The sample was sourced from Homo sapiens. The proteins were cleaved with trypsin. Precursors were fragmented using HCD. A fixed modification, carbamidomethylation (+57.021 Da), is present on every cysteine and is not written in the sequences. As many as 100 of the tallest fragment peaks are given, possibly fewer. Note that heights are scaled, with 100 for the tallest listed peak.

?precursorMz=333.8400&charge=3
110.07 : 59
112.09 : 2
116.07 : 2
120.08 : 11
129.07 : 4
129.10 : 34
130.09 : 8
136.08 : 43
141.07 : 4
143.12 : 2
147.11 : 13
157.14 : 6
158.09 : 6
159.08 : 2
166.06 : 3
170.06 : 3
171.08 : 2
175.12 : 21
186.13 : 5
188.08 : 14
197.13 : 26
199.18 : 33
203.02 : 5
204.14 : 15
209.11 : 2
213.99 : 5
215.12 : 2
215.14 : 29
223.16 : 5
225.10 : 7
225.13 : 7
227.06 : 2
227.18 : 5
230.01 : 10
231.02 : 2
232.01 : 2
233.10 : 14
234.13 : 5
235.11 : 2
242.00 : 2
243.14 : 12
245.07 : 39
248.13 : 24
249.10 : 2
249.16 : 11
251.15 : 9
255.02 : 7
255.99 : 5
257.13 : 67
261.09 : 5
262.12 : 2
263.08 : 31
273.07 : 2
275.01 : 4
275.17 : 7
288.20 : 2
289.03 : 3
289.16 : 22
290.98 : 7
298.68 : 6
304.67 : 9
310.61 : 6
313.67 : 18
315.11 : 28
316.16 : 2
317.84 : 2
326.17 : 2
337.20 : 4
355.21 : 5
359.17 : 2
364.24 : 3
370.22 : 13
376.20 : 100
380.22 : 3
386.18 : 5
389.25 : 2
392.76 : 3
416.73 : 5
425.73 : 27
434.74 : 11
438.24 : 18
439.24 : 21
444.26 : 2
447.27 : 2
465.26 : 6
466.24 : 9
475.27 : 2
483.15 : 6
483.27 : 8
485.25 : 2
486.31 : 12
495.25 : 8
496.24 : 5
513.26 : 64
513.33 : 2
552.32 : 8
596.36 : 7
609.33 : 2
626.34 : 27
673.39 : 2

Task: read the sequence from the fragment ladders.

Neutral mass 998.498 Da (precursor m/z 333.8400, 3+).

For the y series, read from the C-terminus and start from water plus a proton (19.018):
y1 175.12: +156.10 = R
y? 289.16: +114.04 = maybe N, or G + G
y? 376.20: +87.04 = S
y? 513.26: +137.06 = H
y? 626.34: +113.08 = L/I
Interval from the last y ion to the full peptide (MH+): 373.17 = an unassigned stretch

What the steps support is [373.17]LHS[114.04]R; they leave the rest open. Read L as L or I.

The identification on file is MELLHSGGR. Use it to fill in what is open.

373.17 = MEL (calculated 373.167)
114.04 = GG (calculated 114.043)
The peptide's calculated mass is 998.497 Da.

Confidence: 99%
Peak identities:
376.20,y4
257.13,y5^2
513.26,y5
110.07,imm H
199.18,int. LL-28
215.14,int. EL-28
425.73,y8-18^2
626.34,y6
248.13,y5-18^2
289.16,y3
175.12,y1
313.67,y6^2
233.10,a2
370.22,y7^2
243.14,int. EL
434.74,y8^2
251.15,int. LH
304.67,y6-18^2
495.25,y5-18
225.13,int. EL-18
225.10,int. HS
158.09,y1-17
223.16,int. LH-28
261.09,b2
227.18,int. LL
364.24,int. LLH
112.09,imm R-17
359.17,y4-17